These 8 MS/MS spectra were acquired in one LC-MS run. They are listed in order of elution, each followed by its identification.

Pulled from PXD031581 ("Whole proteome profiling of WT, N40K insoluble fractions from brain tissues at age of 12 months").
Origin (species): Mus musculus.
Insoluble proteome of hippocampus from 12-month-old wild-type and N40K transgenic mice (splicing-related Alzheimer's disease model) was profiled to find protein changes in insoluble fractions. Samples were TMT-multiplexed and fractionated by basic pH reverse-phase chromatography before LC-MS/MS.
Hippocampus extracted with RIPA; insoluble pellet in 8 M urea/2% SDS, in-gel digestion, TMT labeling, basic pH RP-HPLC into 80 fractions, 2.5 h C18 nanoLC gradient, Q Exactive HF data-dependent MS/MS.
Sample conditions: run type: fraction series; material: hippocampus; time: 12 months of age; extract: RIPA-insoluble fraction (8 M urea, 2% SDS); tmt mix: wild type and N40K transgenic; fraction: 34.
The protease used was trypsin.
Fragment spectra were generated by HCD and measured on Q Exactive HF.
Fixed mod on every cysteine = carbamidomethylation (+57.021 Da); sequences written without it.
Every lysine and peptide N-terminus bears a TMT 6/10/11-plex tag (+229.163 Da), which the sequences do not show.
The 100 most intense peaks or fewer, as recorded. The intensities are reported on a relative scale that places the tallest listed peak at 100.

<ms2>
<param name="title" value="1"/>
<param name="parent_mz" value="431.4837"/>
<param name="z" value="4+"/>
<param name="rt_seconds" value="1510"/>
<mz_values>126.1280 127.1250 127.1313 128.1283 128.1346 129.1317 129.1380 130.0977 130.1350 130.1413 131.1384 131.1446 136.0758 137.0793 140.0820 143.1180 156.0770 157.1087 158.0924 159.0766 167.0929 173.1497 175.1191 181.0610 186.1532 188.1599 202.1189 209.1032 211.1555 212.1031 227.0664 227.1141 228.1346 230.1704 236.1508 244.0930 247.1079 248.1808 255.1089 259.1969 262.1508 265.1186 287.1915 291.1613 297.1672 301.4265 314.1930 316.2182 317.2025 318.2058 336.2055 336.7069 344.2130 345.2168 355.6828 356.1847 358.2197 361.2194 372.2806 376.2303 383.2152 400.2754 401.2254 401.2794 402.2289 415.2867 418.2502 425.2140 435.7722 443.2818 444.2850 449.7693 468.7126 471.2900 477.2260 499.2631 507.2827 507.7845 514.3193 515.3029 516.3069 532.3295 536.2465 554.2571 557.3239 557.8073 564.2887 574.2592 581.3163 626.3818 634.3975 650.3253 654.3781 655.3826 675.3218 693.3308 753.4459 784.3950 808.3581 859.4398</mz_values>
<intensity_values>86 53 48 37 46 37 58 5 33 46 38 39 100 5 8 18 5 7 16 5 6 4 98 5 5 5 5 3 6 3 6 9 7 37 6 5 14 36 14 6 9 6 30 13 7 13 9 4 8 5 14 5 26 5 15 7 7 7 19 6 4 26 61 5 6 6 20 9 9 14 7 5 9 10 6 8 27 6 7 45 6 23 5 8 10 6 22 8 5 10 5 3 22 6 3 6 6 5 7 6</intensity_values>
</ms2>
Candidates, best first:
1. GLDRVQDEYSRR (prob. 0.99)
Precursor mass error: +2.6 ppm | Backbone bonds with an ion: 10 of 11 | From protein: Synaptic vesicle glycoprotein 2A (Sv2a, Q9JIS5) | Position in protein: 33-44 | Residues whose order the peaks leave open: S10-R11
Labelled peaks: reporter ion 126.1280; reporter ion 127.1250; reporter ion 127.1313; reporter ion 128.1283; reporter ion 128.1346; reporter ion 129.1317; reporter ion 129.1380; reporter ion 130.1350; reporter ion 130.1413; reporter ion 131.1384; reporter ion 131.1446; imm Y 136.0758; imm Y isotope 137.0793; y1-H2O 157.1087; y1-NH3 158.0924; y1 175.1191; int VQ 228.1346; whole tag 230.1704; int QD 244.0930; a1 259.1969; b1 287.1915; y4^2 291.1613; y2-NH3 314.1930; b4^2 336.2055; b4^2 isotope 336.7069; y5^2 355.6828; y5^2 isotope 356.1847; a2 372.2806; b2 400.2754; y3-NH3 401.2254; b2 isotope 401.2794; y3-NH3 isotope 402.2289; y3 418.2502; b6^2 449.7693; y7-NH3^2 468.7126; y7^2 477.2260; int DRVQ 499.2631; b7^2 507.2827; b7^2 isotope 507.7845; b3 515.3029; b3 isotope 516.3069; int EYSR 536.2465; y4-NH3 564.2887; y4 581.3163; b4-NH3 654.3781; b4-NH3 isotope 655.3826; y5-NH3 693.3308; b5-NH3 753.4459; y6-NH3 808.3581

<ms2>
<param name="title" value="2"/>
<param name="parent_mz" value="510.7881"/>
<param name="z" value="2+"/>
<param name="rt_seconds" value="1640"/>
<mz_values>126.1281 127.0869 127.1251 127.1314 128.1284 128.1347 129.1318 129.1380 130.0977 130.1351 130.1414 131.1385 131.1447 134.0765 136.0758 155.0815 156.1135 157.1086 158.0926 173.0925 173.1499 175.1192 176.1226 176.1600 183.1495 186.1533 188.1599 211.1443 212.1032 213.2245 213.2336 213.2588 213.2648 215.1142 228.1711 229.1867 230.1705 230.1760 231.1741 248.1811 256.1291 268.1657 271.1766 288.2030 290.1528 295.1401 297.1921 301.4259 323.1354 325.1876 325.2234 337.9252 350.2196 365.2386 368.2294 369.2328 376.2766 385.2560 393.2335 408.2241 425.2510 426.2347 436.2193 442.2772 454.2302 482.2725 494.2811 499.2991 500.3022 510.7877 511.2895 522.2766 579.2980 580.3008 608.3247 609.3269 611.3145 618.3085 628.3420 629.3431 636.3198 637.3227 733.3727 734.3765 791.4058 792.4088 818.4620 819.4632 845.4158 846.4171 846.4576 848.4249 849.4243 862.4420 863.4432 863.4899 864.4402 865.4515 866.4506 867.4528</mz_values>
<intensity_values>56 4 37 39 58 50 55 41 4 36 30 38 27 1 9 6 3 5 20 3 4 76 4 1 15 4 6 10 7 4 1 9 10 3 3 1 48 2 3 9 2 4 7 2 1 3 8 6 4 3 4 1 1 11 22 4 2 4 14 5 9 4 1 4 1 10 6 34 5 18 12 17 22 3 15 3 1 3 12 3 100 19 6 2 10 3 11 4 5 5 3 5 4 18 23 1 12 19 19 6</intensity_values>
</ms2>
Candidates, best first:
1. YEGGPLR (prob. 0.99)
Precursor mass error: +1.3 ppm | Backbone bonds with an ion: 6 of 6 | From protein: Caskin-1 (Caskin1, Q6P9K8) | Position in protein: 617-623 | Residues whose order the peaks leave open: none
Labelled peaks: reporter ion 126.1281; int GP-CO 127.0869; reporter ion 127.1251; reporter ion 127.1314; reporter ion 128.1284; reporter ion 128.1347; reporter ion 129.1318; reporter ion 129.1380; reporter ion 130.1351; reporter ion 130.1414; reporter ion 131.1385; reporter ion 131.1447; imm Y 136.0758; int GP 155.0815; y1-H2O 157.1086; y1-NH3 158.0926; y1 175.1192; y1 isotope 176.1226; int PL-CO 183.1495; int PL 211.1443; int GGP 212.1032; whole tag 230.1705; whole tag isotope 231.1741; int GPL 268.1657; y2-NH3 271.1766; y2 288.2030; int GGPL 325.1876; a1 365.2386; y3-NH3 368.2294; y3-NH3 isotope 369.2328; y3 385.2560; b1 393.2335; y4-NH3 425.2510; y4 442.2772; y5-NH3 482.2725; a2 494.2811; y5 499.2991; y5 isotope 500.3022; prec^2 510.7877; prec^2 isotope 511.2895; b2 522.2766; b3 579.2980; b3 isotope 580.3008; a4 608.3247; a4 isotope 609.3269; y6-NH3 611.3145; b4-H2O 618.3085; y6 628.3420; y6 isotope 629.3431; b4 636.3198; b4 isotope 637.3227; b5 733.3727; b5 isotope 734.3765; a6 818.4620; a6 isotope 819.4632; b6 846.4576

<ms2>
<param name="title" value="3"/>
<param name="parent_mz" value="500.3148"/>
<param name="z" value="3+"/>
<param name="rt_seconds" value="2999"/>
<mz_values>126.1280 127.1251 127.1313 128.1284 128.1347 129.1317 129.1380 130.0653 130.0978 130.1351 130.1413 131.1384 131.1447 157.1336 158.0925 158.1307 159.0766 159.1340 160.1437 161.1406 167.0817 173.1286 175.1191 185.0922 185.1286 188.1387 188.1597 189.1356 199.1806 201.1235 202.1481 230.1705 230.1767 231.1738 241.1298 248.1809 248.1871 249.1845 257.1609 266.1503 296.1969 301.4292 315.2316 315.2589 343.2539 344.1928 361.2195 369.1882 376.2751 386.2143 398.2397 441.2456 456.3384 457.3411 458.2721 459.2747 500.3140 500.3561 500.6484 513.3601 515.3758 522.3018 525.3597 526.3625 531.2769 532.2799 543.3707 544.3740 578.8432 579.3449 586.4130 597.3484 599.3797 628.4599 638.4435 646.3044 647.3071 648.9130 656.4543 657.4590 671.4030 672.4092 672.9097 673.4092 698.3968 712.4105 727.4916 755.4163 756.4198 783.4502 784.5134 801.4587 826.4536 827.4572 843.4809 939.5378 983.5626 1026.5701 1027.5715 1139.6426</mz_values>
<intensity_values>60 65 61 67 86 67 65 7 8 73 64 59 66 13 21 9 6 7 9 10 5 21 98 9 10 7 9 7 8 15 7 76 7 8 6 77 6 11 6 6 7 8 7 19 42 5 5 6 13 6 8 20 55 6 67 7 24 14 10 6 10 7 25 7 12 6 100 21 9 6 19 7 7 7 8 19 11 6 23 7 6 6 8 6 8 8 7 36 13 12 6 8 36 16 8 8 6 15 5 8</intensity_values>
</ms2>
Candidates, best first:
1. LLSIAGTRPSVR (prob. 0.99)
Precursor mass error: +2.1 ppm | Backbone bonds with an ion: 9 of 11 | From protein: Elongator complex protein 4 (Elp4, Q9ER73) | Position in protein: 45-56 | Residues whose order the peaks leave open: T7-R8, S10-V11
Labelled peaks: reporter ion 126.1280; reporter ion 127.1251; reporter ion 127.1313; reporter ion 128.1284; reporter ion 128.1347; reporter ion 129.1317; reporter ion 129.1380; reporter ion 130.1351; reporter ion 130.1413; reporter ion 131.1384; reporter ion 131.1447; int IA-CO 157.1336; y1-NH3 158.0925; int GT 159.0766; int PS-H2O 167.0817; int LS-CO 173.1286; y1 175.1191; int PS 185.0922; int IA 185.1286; int LS 201.1235; whole tag 230.1705; whole tag isotope 231.1738; y2-NH3 257.1609; a1 315.2589; b1 343.2539; y3-NH3 344.1928; y3 361.2195; int AGTR 386.2143; y4-NH3 441.2456; b2 456.3384; b2 isotope 457.3411; y4 458.2721; y4 isotope 459.2747; prec^3 500.3140; prec^3 isotope 500.6484; a3 515.3758; y10^2 522.3018; b3-H2O 525.3597; b3-H2O isotope 526.3625; b3 543.3707; b3 isotope 544.3740; y11^2 578.8432; y11^2 isotope 579.3449; y5-NH3 597.3484; a4 628.4599; b4-H2O 638.4435; b4 656.4543; b4 isotope 657.4590; y6-NH3 698.3968; b5 727.4916; y7-NH3 755.4163; y7-NH3 isotope 756.4198; b6 784.5134; y8-NH3 826.4536; y8-NH3 isotope 827.4572; y8 843.4809; y9-NH3 939.5378; y10-NH3 1026.5701; y10-NH3 isotope 1027.5715

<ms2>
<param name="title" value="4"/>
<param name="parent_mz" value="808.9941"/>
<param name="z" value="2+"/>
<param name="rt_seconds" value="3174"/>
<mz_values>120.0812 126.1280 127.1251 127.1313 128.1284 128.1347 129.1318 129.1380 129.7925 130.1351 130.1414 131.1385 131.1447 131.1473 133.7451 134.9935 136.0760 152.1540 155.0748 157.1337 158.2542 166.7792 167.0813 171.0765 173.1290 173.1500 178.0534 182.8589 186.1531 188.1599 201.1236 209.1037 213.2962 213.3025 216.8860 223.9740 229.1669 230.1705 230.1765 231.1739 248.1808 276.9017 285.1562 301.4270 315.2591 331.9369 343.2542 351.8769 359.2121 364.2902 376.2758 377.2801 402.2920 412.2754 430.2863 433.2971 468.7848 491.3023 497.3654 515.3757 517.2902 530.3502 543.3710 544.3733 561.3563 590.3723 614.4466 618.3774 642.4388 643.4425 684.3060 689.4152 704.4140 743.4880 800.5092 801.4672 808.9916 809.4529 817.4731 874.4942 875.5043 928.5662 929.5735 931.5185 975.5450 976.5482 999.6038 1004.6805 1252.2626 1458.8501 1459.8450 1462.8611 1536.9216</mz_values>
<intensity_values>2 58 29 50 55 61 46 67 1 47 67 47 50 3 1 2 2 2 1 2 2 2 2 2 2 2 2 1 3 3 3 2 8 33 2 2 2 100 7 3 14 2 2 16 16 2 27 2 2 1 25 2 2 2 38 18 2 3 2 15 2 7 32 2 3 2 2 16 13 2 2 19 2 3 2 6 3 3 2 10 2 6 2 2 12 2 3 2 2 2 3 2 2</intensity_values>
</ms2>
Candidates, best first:
1. LSLVTGQAGQGK (prob. 0.99)
Precursor mass error: +4.5 ppm | Backbone bonds with an ion: 11 of 11 | From protein: Telomerase protein component 1 (Tep1, P97499) | Position in protein: 1172-1183 | Residues whose order the peaks leave open: none
Labelled peaks: reporter ion 126.1280; reporter ion 127.1251; reporter ion 127.1313; reporter ion 128.1284; reporter ion 128.1347; reporter ion 129.1318; reporter ion 129.1380; reporter ion 130.1351; reporter ion 130.1414; reporter ion 131.1385; reporter ion 131.1447; reporter ion 131.1473; int SL-CO 173.1290; int SL 201.1236; whole tag 230.1705; whole tag isotope 231.1739; a1 315.2591; b1 343.2542; y1 376.2758; y1 isotope 377.2801; a2 402.2920; b2-H2O 412.2754; b2 430.2863; y2 433.2971; a3 515.3757; b3 543.3710; b3 isotope 544.3733; y3 561.3563; a4 614.4466; y4 618.3774; b4 642.4388; b4 isotope 643.4425; y5 689.4152; b5 743.4880; b6 800.5092; prec^2 808.9916; y6 817.4731; y7 874.4942; y7 isotope 875.5043; b7 928.5662; b7 isotope 929.5735; y8 975.5450; y8 isotope 976.5482; b8 999.6038

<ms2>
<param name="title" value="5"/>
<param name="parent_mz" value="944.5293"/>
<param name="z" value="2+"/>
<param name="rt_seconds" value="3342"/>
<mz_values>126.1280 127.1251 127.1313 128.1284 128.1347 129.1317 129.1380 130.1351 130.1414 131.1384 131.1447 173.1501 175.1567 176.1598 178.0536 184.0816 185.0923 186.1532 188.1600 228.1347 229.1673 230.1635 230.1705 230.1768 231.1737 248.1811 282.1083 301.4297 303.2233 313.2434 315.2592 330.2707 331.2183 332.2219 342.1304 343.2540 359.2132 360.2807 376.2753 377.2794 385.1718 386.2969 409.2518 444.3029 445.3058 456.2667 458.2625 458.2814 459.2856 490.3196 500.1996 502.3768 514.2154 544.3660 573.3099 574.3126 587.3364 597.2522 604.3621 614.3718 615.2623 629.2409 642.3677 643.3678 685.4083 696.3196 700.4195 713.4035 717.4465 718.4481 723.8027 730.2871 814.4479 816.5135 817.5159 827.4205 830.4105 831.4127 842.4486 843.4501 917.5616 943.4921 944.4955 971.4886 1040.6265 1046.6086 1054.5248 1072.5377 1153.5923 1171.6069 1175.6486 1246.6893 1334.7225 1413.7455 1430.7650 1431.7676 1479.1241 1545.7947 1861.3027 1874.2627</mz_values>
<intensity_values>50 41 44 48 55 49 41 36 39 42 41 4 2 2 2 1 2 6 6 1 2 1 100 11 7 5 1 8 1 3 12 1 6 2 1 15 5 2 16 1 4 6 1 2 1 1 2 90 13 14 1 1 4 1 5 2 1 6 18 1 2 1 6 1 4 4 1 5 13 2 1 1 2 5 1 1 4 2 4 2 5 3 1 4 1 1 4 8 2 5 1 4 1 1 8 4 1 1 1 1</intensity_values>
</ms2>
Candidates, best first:
1. LDPSAEETVINNK (prob. 0.99)
Precursor mass error: +4.5 ppm | Backbone bonds with an ion: 11 of 12 | From protein: Nuclear receptor coactivator 7 (Ncoa7, Q6DFV7) | Position in protein: 591-603 | Residues whose order the peaks leave open: P3-S4
Labelled peaks: reporter ion 126.1280; reporter ion 127.1251; reporter ion 127.1313; reporter ion 128.1284; reporter ion 128.1347; reporter ion 129.1317; reporter ion 129.1380; reporter ion 130.1351; reporter ion 130.1414; reporter ion 131.1384; reporter ion 131.1447; int PS 185.0923; int IN 228.1347; whole tag 230.1705; whole tag isotope 231.1737; a1 315.2592; b1 343.2540; y1 376.2753; y1 isotope 377.2794; int PSAE 385.1718; b2 458.2814; b2 isotope 459.2856; y2 490.3196; int PSAEE 514.2154; y3-NH3 587.3364; y3 604.3621; a4 614.3718; int PSAEET 615.2623; b4 642.3677; b4 isotope 643.3678; a5 685.4083; y4-NH3 700.4195; b5 713.4035; y4 717.4465; y4 isotope 718.4481; a6 814.4479; y5 816.5135; y5 isotope 817.5159; b6 842.4486; b6 isotope 843.4501; y6 917.5616; a7 943.4921; a7 isotope 944.4955; b7 971.4886; y7 1046.6086; b8-H2O 1054.5248; b8 1072.5377; b9-H2O 1153.5923; b9 1171.6069; y8 1175.6486; y9 1246.6893; y11-NH3 1413.7455; y11 1430.7650; y11 isotope 1431.7676; y12 1545.7947

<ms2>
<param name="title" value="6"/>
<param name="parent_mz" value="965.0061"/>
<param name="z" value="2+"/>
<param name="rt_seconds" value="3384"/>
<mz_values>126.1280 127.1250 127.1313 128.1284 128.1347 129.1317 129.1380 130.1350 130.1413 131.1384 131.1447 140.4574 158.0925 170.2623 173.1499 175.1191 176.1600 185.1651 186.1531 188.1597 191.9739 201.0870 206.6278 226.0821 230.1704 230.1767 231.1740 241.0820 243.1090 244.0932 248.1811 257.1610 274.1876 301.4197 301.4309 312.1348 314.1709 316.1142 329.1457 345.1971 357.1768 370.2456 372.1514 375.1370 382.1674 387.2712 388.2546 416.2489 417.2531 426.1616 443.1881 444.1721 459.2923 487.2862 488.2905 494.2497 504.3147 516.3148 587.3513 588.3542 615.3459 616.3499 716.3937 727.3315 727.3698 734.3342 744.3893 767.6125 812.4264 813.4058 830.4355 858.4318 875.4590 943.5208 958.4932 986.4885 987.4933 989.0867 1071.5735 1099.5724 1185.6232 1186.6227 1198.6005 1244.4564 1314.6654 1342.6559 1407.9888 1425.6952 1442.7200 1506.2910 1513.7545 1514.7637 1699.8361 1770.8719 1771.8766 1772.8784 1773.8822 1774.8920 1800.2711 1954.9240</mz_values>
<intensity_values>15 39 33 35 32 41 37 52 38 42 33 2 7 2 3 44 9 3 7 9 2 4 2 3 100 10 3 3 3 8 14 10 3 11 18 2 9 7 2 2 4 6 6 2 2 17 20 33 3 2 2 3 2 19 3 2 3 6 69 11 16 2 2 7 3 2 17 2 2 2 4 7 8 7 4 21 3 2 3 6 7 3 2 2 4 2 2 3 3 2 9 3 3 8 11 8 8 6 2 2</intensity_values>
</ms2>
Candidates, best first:
1. WAQENQIQDAELVR (prob. 0.99)
Precursor mass error: +1.1 ppm | Backbone bonds with an ion: 12 of 13 | From protein: Ryanodine receptor 3 (Ryr3, A2AGL3) | Position in protein: 1966-1979 | Residues whose order the peaks leave open: Q8-D9
Labelled peaks: reporter ion 126.1280; reporter ion 127.1250; reporter ion 127.1313; reporter ion 128.1284; reporter ion 128.1347; reporter ion 129.1317; reporter ion 129.1380; reporter ion 130.1350; reporter ion 130.1413; reporter ion 131.1384; reporter ion 131.1447; y1-NH3 158.0925; y1 175.1191; int AE 201.0870; int EN-H2O 226.0821; whole tag 230.1704; whole tag isotope 231.1740; int NQ 243.1090; int EN 244.0932; y2-NH3 257.1610; y2 274.1876; int AEL 314.1709; int DAE 316.1142; int AQE 329.1457; int IQD 357.1768; y3-NH3 370.2456; int QEN 372.1514; y3 387.2712; a1 388.2546; b1 416.2489; b1 isotope 417.2531; int AQEN 443.1881; int QDAE 444.1721; a2 459.2923; b2 487.2862; b2 isotope 488.2905; y4 516.3148; y5 587.3513; y5 isotope 588.3542; b3 615.3459; b3 isotope 616.3499; a4 716.3937; b4 744.3893; y7-H2O 812.4264; y7-NH3 813.4058; y7 830.4355; b5 858.4318; y8 943.5208; a6 958.4932; b6 986.4885; b6 isotope 987.4933; y9 1071.5735; b7 1099.5724; y10 1185.6232; y10 isotope 1186.6227; y11 1314.6654; b9 1342.6559; y12-NH3 1425.6952; y12 1442.7200; y13 1513.7545; y13 isotope 1514.7637

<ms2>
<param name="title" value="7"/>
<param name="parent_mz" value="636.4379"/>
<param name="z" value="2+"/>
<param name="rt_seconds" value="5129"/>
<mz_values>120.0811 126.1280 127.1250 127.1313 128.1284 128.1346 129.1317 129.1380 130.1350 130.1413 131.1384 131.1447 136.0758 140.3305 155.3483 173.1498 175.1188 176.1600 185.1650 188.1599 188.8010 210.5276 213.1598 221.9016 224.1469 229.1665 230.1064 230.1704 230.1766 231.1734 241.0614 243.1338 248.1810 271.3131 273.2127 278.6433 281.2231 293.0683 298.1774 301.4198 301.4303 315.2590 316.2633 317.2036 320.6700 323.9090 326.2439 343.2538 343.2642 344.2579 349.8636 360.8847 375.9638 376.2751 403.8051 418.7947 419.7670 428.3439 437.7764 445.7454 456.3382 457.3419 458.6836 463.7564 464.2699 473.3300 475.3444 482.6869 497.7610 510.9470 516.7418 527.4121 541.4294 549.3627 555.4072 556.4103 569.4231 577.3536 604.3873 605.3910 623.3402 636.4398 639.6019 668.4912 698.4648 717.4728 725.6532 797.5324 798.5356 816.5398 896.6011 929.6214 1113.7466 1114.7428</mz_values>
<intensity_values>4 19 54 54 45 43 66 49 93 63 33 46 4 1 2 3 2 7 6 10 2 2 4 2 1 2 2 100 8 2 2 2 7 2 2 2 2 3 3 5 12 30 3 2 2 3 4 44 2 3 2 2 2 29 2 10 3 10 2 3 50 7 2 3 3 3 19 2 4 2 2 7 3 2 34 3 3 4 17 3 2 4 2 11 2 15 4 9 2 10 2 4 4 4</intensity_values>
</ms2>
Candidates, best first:
1. LLVIEVK (prob. 0.99)
Precursor mass error: -1.4 ppm | Backbone bonds with an ion: 6 of 6 | From protein: Dendrin (Ddn, Q80TS7) | Position in protein: 33-39 | Residues whose order the peaks leave open: none
Labelled peaks: reporter ion 126.1280; reporter ion 127.1250; reporter ion 127.1313; reporter ion 128.1284; reporter ion 128.1346; reporter ion 129.1317; reporter ion 129.1380; reporter ion 130.1350; reporter ion 130.1413; reporter ion 131.1384; reporter ion 131.1447; int LV-CO 185.1650; int LV 213.1598; whole tag 230.1704; whole tag isotope 231.1734; int IE 243.1338; a1 315.2590; a1 isotope 316.2633; int LVI 326.2439; b1 343.2538; b1 isotope 344.2579; y1 376.2751; a2 428.3439; b2 456.3382; b2 isotope 457.3419; y2 475.3444; a3 527.4121; b3 555.4072; b3 isotope 556.4103; y3 604.3873; y3 isotope 605.3910; prec^2 636.4398; b4 668.4912; y4 717.4728; b5 797.5324; b5 isotope 798.5356; y5 816.5398; b6 896.6011; y6 929.6214

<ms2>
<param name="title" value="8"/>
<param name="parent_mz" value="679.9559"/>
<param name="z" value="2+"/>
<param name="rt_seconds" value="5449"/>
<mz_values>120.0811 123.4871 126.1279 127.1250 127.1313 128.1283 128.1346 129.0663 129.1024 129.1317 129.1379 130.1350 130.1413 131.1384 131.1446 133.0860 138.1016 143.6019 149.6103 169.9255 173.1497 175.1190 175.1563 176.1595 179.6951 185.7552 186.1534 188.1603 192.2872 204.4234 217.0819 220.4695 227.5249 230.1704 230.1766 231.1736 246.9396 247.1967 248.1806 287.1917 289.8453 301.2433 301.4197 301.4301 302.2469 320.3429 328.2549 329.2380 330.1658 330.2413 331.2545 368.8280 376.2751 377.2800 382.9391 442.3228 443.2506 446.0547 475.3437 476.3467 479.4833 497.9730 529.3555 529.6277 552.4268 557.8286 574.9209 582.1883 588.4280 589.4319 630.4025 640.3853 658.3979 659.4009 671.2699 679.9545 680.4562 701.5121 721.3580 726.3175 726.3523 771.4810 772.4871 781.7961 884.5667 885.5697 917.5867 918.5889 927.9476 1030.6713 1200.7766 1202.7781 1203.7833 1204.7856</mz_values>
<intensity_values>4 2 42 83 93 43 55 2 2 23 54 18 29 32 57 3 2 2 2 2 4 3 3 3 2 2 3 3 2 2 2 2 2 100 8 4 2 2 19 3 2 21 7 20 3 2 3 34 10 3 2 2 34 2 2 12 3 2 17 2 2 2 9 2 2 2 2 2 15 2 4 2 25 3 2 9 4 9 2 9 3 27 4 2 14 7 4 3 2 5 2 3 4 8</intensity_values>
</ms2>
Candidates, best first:
1. VLSELLVK (prob. 0.99)
Precursor mass error: +1.6 ppm | Backbone bonds with an ion: 7 of 7 | From protein: Laminin subunit gamma-3 (Lamc3, Q9R0B6) | Position in protein: 1492-1499 | Residues whose order the peaks leave open: none
Labelled peaks: reporter ion 126.1279; reporter ion 127.1250; reporter ion 127.1313; reporter ion 128.1283; reporter ion 128.1346; reporter ion 129.1317; reporter ion 129.1379; reporter ion 130.1350; reporter ion 130.1413; reporter ion 131.1384; reporter ion 131.1446; int SE 217.0819; whole tag 230.1704; whole tag isotope 231.1736; a1 301.2433; a1 isotope 302.2469; b1 329.2380; int LSE 330.1658; b1 isotope 330.2413; y1 376.2751; y1 isotope 377.2800; b2 442.3228; int LSEL 443.2506; y2 475.3437; y2 isotope 476.3467; b3 529.3555; y3 588.4280; y3 isotope 589.4319; a4 630.4025; b4-H2O 640.3853; b4 658.3979; b4 isotope 659.4009; prec^2 679.9545; prec^2 isotope 680.4562; y4 701.5121; b5 771.4810; b5 isotope 772.4871; b6 884.5667; b6 isotope 885.5697; y6 917.5867; y6 isotope 918.5889; y7 1030.6713